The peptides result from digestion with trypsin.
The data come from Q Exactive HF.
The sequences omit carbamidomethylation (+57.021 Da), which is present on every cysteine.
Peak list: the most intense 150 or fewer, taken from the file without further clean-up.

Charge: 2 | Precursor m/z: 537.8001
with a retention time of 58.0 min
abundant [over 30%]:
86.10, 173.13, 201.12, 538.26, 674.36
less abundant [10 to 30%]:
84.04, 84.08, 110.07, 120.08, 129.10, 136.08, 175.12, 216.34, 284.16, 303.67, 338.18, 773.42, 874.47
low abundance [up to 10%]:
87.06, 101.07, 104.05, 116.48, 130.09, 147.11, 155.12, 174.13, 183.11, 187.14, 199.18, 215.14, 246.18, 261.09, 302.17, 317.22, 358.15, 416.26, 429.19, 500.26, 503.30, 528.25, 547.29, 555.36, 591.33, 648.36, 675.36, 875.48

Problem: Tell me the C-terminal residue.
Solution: Lysine [K].

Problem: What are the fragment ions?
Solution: 173.13 = a2, 86.10 = Imm-L/I, 674.36 = y6, 201.12 = b2, 874.47 = y8, 129.10 = y1-H2O, 84.08 = Imm-K-NH3, 773.42 = y7, 284.16 = b3-H2O, 302.17 = b3, 675.36 = y6 M+1, 429.19 = GNWA internal, 147.11 = y1, 87.06 = Imm-N, 130.09 = y1-NH3, 875.48 = y8 M+1, 246.18 = y2, 317.22 = y3, 215.14 = LT internal, 187.14 = LT-CO internal, 183.11 = b2-H2O, 503.30 = y4, 174.13 = a2 M+1, 358.15 = GNW internal

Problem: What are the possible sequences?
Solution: SLTVGNWAVK - 0.99

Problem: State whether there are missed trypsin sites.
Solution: There are none.